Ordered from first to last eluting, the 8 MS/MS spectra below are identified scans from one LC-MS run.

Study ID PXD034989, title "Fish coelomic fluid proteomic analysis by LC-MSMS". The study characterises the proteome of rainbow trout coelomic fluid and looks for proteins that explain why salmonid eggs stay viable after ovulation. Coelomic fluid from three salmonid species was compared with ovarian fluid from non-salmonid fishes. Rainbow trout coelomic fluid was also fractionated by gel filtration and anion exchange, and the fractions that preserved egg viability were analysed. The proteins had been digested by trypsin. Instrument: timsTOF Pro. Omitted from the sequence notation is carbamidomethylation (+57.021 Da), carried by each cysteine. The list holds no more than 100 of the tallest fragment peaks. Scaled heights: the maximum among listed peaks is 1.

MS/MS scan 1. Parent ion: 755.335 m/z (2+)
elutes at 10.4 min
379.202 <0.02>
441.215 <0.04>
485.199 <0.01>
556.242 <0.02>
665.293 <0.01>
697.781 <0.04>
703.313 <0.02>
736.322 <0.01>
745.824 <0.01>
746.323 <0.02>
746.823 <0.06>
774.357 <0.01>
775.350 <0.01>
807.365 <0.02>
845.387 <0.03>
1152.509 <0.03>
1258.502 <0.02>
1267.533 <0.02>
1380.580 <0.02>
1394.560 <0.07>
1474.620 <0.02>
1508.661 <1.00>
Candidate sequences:
- KNDGSYAAFDHER: confident
Molecular formula: C64H92N20O23
Bond coverage: 7 of 12
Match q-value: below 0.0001
Protein: Complement C3 isoform X1 (LOC106564830, A0A1S3L7F1)
Location: 1051-1063
Neutral mass: 1508.655 Da
Assigned peaks: y(3)+ = 441.215 | b(5)-NH3+ = 485.199 | y(4)+ = 556.242 | b(6)+ = 665.293 | y(5)+ = 703.313 | b(7)+ = 736.322 | parent-H2O++ = 746.323 | parent-NH3++ = 746.823 | y(6)+ = 774.357 | b(8)+ = 807.365 | y(7)+ = 845.387 | y(10)+ = 1152.509 | y(11)+ = 1267.533

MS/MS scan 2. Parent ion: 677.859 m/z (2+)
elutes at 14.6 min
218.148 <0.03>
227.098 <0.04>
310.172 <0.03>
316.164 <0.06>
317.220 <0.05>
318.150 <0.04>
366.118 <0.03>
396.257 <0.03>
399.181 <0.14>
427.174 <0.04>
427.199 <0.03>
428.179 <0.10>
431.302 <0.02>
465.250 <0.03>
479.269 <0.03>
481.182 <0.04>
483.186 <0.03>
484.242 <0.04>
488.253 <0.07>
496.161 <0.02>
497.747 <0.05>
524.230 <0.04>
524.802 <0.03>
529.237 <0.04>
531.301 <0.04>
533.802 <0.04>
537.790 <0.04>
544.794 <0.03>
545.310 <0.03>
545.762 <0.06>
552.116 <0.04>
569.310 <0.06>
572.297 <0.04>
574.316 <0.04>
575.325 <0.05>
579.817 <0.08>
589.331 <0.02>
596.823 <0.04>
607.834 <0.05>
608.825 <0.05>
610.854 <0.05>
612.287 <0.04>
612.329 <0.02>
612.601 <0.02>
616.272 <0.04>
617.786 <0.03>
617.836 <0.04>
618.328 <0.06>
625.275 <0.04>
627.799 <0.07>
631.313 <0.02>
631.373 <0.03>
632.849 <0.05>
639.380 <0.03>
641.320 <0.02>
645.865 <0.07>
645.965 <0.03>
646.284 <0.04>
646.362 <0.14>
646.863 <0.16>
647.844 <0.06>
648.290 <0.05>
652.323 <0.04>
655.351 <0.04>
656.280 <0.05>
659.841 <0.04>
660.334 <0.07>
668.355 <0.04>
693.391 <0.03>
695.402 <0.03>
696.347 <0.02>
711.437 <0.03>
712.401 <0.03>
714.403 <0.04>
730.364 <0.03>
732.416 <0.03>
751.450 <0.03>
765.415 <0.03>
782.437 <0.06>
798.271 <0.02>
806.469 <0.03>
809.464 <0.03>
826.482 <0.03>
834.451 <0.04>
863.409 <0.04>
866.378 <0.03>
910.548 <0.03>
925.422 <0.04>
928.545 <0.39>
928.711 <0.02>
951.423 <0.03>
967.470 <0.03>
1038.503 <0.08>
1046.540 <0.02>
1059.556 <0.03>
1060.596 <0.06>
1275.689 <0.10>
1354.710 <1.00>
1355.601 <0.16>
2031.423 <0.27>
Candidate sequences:
- AAM[Oxidation]HPVTSNLVAK: probable
Molecular formula: C58H99N17O18S
Bond coverage: 7 of 12
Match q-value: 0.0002
Neutral mass: 1353.703 Da
Assigned peaks: y(2)+ = 218.148 | y(3)+ = 317.220 | a(4)+ = 399.181 | b(4)+ = 427.174 | b(5)+ = 524.230 | y(10)-NH3++ = 524.802 | y(6)+ = 631.373 | parent-CH4SO++ = 645.865 | y(7)-H2O+ = 714.403 | y(7)+ = 732.416 | y(9)-H2O+ = 910.548 | b(9)+ = 925.422 | y(9)+ = 928.545 | b(10)+ = 1038.503 | parent+ = 1354.710

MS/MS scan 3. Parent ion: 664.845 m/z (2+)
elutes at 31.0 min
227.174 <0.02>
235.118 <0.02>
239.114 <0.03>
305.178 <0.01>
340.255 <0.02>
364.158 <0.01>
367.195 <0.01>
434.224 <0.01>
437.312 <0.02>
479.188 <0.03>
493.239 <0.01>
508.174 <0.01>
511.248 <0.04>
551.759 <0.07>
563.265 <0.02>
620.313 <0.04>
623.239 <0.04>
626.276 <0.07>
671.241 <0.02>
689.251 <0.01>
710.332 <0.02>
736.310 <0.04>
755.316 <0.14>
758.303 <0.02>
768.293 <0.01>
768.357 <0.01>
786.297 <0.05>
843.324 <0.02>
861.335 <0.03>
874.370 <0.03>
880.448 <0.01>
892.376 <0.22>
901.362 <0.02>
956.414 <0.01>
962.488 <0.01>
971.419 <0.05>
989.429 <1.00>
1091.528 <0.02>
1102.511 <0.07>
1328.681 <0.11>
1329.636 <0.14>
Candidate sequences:
- IIIPHEDGSYGK: confident
Molecular formula: C60H93N15O19
Bond coverage: 7 of 11
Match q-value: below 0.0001
Protein: C3/C5 convertase (LOC106602980, A0A1S3RH23)
Location: 494-505
Neutral mass: 1327.675 Da
Assigned peaks: b(2)+ = 227.174 | PH internal = 235.118 | b(3)+ = 340.255 | PHE internal = 364.158 | y(3)+ = 367.195 | b(4)+ = 437.312 | PHED internal = 479.188 | y(5)-H2O+ = 493.239 | y(5)+ = 511.248 | y(10)++ = 551.759 | PHEDGS internal = 623.239 | y(6)+ = 626.276 | y(7)+ = 755.316 | y(8)-H2O+ = 874.370 | y(8)+ = 892.376 | b(9)+ = 962.488 | y(9)-H2O+ = 971.419 | y(9)+ = 989.429 | y(10)+ = 1102.511 | parent+ = 1328.681

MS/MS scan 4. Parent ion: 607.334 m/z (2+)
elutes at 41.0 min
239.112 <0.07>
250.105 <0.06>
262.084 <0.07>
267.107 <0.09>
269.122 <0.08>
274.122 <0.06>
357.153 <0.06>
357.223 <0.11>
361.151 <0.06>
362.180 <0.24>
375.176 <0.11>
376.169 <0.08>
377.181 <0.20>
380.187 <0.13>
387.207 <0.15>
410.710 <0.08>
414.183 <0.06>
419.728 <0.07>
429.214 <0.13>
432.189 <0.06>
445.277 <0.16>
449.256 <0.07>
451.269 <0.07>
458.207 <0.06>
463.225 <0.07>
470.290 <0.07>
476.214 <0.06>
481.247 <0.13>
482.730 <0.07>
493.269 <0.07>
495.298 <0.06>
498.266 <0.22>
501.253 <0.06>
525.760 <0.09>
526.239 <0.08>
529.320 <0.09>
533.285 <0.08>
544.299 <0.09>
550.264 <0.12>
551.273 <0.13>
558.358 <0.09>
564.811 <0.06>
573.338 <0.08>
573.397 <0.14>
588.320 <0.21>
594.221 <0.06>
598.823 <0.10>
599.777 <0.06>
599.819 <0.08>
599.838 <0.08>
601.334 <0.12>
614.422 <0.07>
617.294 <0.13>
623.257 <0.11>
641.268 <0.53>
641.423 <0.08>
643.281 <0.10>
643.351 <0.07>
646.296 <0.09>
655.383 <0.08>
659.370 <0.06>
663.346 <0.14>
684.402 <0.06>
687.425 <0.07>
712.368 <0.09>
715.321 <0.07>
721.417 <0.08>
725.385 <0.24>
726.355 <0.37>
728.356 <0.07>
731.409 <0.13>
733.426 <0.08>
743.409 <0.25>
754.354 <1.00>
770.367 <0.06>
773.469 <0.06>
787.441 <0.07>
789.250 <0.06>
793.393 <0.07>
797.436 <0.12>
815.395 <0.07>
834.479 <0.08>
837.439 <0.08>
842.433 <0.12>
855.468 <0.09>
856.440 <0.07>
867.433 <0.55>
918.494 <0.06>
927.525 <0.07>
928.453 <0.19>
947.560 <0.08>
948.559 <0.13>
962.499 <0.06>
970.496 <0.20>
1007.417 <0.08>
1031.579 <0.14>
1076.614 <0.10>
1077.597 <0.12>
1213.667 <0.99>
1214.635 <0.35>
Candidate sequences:
- HEITCLILSK: confident
Molecular formula: C53H92N14O16S
Bond coverage: 7 of 9
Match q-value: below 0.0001
Neutral mass: 1212.653 Da
Assigned peaks: a(2)+ = 239.112 | b(2)+ = 267.107 | b(3)-H2O+ = 362.180 | b(3)+ = 380.187 | CLI internal = 387.207 | b(4)-H2O+ = 463.225 | b(4)+ = 481.247 | y(5)+ = 573.397 | parent-NH3++ = 598.823 | b(5)-H2O+ = 623.257 | b(5)+ = 641.268 | a(6)+ = 726.355 | y(6)+ = 733.426 | b(6)+ = 754.354 | y(7)+ = 834.479 | b(7)+ = 867.433 | y(8)+ = 947.560 | b(8)-H2O+ = 962.499 | y(9)+ = 1076.614 | parent+ = 1213.667

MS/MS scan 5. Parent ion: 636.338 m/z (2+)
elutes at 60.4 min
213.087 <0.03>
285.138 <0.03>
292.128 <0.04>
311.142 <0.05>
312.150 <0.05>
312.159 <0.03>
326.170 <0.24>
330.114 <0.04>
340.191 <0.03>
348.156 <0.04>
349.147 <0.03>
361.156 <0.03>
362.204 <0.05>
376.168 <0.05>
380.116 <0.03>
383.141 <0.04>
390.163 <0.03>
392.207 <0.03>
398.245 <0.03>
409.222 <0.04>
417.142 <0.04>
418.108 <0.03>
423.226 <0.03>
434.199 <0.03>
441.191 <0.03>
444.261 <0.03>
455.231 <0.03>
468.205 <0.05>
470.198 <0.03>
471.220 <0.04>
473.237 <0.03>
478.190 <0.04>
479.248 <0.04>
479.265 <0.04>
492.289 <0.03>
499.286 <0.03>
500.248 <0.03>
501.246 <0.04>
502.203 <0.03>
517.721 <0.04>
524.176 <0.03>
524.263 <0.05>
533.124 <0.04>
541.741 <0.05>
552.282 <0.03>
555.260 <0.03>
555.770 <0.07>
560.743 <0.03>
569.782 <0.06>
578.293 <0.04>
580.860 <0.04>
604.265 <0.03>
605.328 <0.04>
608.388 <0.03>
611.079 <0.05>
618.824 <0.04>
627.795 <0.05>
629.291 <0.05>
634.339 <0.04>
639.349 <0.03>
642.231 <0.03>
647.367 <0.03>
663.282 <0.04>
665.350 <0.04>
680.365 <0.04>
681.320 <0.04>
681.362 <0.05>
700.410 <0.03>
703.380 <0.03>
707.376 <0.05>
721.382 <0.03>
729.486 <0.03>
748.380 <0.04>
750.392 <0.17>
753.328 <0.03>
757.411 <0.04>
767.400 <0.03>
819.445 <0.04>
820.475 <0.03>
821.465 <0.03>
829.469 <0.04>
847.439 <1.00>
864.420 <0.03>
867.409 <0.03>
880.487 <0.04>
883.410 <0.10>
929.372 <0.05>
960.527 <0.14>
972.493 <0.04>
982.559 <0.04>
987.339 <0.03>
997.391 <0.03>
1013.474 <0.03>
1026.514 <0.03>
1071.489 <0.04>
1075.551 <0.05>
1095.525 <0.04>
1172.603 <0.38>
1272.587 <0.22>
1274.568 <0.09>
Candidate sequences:
- VPDLPINNFSR: confident
Molecular formula: C57H90N16O17
Bond coverage: 6 of 10
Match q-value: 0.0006
Neutral mass: 1270.661 Da
Assigned peaks: b(3)+ = 312.159 | PDL internal = 326.170 | y(3)+ = 409.222 | PDLP internal = 423.226 | y(10)-NH3++ = 578.293 | y(6)+ = 750.392 | y(7)+ = 847.439 | y(8)+ = 960.527 | y(9)+ = 1075.551 | y(10)+ = 1172.603

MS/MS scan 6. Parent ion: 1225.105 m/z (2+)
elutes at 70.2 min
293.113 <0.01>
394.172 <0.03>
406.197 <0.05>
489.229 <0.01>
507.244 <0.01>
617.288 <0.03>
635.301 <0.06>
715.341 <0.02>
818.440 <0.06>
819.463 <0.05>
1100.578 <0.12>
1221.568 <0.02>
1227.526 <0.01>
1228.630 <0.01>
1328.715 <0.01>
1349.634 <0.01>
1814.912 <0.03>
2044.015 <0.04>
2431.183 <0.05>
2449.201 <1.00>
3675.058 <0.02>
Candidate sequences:
- YELTQPASMTVQPGQPLTISCK: probable
Molecular formula: C106H173N27O35S2
Bond coverage: 8 of 21
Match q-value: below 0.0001
Protein: Ig-like domain-containing protein (A0A674EJP1)
Location: 1-22
Neutral mass: 2448.195 Da
Assigned peaks: b(2)+ = 293.113 | y(3)+ = 394.172 | b(3)+ = 406.197 | b(4)-H2O+ = 489.229 | b(4)+ = 507.244 | b(5)-H2O+ = 617.288 | b(5)+ = 635.301 | y(7)+ = 818.440 | y(10)+ = 1100.578 | b(11)+ = 1221.568 | y(11)+ = 1228.630 | b(12)+ = 1349.634 | y(17)+ = 1814.912 | y(19)+ = 2044.015 | parent+ = 2449.201

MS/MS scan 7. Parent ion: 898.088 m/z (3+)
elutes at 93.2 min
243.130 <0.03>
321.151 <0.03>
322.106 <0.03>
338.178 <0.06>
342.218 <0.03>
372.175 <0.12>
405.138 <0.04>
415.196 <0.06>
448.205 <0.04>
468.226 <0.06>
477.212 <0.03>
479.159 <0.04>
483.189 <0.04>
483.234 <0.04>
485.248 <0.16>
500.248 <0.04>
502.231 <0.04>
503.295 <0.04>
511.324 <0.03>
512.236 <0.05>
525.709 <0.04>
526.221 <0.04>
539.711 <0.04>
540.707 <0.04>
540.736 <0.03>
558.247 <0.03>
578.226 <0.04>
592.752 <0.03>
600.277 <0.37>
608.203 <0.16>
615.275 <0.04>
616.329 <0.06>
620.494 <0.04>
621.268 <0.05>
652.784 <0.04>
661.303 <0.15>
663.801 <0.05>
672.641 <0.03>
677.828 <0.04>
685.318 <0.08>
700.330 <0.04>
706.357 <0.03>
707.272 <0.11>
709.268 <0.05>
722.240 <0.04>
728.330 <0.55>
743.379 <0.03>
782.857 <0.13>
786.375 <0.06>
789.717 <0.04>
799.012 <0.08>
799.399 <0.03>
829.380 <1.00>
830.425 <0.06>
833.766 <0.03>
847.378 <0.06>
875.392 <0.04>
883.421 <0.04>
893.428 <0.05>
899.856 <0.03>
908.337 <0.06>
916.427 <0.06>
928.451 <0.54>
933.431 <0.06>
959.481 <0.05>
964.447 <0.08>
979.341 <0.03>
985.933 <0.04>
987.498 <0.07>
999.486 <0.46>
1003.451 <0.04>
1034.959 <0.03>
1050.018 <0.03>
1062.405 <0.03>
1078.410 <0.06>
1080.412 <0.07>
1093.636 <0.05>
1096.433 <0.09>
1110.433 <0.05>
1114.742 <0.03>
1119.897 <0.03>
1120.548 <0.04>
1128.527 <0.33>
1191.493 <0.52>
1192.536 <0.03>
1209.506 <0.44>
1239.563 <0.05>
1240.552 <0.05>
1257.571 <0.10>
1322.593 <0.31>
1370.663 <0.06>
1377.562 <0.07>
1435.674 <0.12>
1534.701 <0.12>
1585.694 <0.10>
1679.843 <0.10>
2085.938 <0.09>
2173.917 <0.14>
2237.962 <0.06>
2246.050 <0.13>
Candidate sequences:
- VSMEMEGGSSTILLEEAVTQDFYR: confident
Molecular formula: C115H182N28O42S2
Bond coverage: 16 of 23
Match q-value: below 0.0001
Neutral mass: 2691.242 Da
Assigned peaks: y(3)++ = 243.130 | y(2)-NH3+ = 321.151 | y(2)+ = 338.178 | LEE internal = 372.175 | y(6)++ = 415.196 | y(3)-NH3+ = 468.226 | SMEM internal = 479.159 | y(3)+ = 485.248 | y(8)++ = 500.248 | b(5)+ = 578.226 | y(4)+ = 600.277 | b(6)+ = 707.272 | y(5)+ = 728.330 | y(6)+ = 829.380 | b(9)+ = 908.337 | y(7)+ = 928.451 | y(8)+ = 999.486 | b(11)-H2O+ = 1078.410 | b(11)+ = 1096.433 | y(9)+ = 1128.527 | b(12)-H2O+ = 1191.493 | b(12)+ = 1209.506 | y(10)-H2O+ = 1239.563 | y(10)-NH3+ = 1240.552 | y(10)+ = 1257.571 | b(13)+ = 1322.593 | y(11)+ = 1370.663 | b(14)+ = 1435.674 | y(14)-H2O+ = 1679.843 | y(20)+ = 2246.050

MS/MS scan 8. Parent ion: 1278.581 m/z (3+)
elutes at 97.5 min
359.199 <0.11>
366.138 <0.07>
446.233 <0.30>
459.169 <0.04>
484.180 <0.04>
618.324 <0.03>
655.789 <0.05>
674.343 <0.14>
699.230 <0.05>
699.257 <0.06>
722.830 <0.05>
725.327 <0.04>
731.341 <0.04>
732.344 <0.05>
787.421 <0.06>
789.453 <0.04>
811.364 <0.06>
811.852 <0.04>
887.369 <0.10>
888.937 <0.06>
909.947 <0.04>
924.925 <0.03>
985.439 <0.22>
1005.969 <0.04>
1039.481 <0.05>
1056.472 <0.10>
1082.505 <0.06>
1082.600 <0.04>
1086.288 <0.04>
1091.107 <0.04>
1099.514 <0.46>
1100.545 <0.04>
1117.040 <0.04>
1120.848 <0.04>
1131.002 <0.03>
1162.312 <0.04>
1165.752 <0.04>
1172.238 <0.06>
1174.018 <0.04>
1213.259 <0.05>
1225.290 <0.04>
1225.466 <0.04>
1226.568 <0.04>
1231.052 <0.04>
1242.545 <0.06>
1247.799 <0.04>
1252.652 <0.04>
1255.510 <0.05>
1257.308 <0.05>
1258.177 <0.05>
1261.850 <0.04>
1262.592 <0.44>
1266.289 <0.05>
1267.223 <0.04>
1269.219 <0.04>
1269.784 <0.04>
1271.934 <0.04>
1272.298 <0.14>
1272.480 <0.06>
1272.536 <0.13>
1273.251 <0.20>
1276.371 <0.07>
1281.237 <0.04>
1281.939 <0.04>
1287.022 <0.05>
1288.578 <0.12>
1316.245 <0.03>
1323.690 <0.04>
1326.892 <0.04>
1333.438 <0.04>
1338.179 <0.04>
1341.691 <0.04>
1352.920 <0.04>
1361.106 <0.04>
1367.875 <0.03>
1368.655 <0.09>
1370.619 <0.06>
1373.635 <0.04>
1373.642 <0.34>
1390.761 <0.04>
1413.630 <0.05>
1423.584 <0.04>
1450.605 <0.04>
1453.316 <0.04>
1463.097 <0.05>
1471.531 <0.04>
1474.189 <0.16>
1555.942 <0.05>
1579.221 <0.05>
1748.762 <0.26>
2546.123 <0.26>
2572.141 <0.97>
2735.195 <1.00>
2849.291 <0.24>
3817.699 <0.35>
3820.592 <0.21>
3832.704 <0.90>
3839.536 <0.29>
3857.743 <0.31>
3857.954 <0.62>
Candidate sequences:
- DLGWDNWVIYPESFTYVQCSPCNSQLDLSPSR: probable
Molecular formula: C170H245N43O55S2
Bond coverage: 10 of 31
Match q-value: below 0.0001
Protein: Dorsalin-1 (LOC106568506, A0A1S3LUZ4)
Location: 125-156
Neutral mass: 3832.721 Da
Assigned peaks: y(3)+ = 359.199 | y(4)+ = 446.233 | y(6)+ = 674.343 | y(7)+ = 787.421 | b(7)+ = 887.369 | y(18)++ = 1056.472 | b(9)-NH3+ = 1082.505 | b(9)+ = 1099.514 | b(10)+ = 1262.592 | y(12)+ = 1373.642 | y(25)++ = 1474.189 | y(15)+ = 1748.762 | y(22)+ = 2572.141 | y(23)+ = 2735.195